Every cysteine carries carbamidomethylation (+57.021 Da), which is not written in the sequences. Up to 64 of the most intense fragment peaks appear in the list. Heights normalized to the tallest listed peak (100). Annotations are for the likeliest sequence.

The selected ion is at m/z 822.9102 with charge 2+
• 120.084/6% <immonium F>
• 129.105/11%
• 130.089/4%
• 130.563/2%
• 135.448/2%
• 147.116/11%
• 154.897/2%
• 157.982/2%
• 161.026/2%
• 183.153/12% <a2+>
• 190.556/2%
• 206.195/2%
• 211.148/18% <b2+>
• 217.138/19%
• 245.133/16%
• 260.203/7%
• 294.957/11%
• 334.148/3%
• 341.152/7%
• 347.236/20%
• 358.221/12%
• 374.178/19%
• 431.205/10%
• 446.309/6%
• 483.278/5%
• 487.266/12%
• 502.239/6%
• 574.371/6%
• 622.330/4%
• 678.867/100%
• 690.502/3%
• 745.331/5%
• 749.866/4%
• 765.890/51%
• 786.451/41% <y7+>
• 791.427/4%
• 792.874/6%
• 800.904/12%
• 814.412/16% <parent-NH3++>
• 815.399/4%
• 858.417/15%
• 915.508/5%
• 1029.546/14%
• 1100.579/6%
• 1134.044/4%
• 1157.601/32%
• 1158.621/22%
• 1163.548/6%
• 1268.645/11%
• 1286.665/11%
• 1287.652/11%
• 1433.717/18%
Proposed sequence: IPFEGAN[Deamidated]EPDQVSLK
Probability correct: 35%
Lower-ranked matches: IPFEGANEPDQ[Deamidated]VSLK, probability 20%; IPFEGANEPDQVSLK isolated at M+1, probability 10%
Precursor neutral mass: 1643.806 Da

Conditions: The sample was sourced from Homo sapiens. Proteins were digested with trypsin. The spectra were recorded with HCD fragmentation.